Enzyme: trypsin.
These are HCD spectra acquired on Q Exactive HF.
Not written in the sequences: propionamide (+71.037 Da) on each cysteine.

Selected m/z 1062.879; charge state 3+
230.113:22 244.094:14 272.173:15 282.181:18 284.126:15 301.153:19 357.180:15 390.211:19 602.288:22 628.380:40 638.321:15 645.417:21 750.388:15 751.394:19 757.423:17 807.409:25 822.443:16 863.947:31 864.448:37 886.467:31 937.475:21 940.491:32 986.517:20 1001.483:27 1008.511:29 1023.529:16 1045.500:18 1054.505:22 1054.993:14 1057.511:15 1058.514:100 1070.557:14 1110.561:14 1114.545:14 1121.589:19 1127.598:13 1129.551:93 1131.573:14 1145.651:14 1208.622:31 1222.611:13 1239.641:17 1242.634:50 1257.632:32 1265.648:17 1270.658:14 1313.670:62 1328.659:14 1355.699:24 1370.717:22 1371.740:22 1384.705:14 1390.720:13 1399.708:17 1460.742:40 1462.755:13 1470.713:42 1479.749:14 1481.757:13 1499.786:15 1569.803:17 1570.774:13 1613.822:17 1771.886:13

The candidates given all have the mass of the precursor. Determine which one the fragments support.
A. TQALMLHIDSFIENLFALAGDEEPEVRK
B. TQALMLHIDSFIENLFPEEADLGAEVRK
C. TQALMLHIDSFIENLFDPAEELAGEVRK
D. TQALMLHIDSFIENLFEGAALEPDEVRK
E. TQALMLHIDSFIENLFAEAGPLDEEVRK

A

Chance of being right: 99%
Marked peaks:
y9: 1058.514
y10: 1129.551
y12: 1313.670
y11: 1242.634
y13: 1460.742
y5: 628.380
b15(2+) 13C: 864.448
b11: 1257.632
b15(2+): 863.947
y7: 886.467
y8: 1001.483
b14(2+): 807.409
b12: 1370.717
b2: 230.113
b16(2+): 937.475
b3: 301.153
y6: 757.423
b14: 1613.822
b11-18: 1239.641
b9: 1023.529
b3-17: 284.126
b13(2+): 750.388
internal-IEN: 357.180
b10: 1110.561
internal-EN: 244.094
b24(2+): 1328.659
b13-18: 1481.757